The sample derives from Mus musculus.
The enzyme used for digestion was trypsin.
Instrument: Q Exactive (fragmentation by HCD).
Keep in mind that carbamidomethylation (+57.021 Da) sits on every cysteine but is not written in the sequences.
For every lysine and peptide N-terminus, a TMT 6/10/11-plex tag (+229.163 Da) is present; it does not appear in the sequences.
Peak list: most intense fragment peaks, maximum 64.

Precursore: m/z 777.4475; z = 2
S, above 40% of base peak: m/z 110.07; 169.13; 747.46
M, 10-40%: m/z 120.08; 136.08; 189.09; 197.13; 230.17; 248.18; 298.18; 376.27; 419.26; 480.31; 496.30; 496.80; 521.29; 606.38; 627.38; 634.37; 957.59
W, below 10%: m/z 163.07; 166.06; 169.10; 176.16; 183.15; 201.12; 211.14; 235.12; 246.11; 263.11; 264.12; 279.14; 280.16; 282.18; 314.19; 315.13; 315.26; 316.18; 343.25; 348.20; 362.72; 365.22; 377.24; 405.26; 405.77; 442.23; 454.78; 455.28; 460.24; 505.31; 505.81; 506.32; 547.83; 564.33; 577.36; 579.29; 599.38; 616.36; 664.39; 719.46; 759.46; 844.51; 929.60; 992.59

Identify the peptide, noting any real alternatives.
FGSLLPIHPVTSG, probability 99%

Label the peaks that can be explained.
| m/z | ion |
|---|---|
| 110.07 | imm(H) |
| 120.08 | imm(F) |
| 163.07 | y(2) |
| 230.17 | whole tag |
| 246.11 | y(3)-H2O |
| 264.12 | y(3) |
| 280.16 | internal PVT-H2O |
| 298.18 | internal PVT |
| 348.20 | internal PIH |
| 377.24 | b(1) |
| 442.23 | y(5)-H2O |
| 460.24 | y(5) |
| 521.29 | b(3) |
| 547.83 | b(8)²⁺ |
| 579.29 | y(6)-H2O |
| 606.38 | a(4) |
| 616.36 | b(4)-H2O |
| 634.37 | b(4) |
| 719.46 | a(5) |
| 747.46 | b(5) |
| 844.51 | b(6) |
| 929.60 | a(7) |
| 957.59 | b(7) |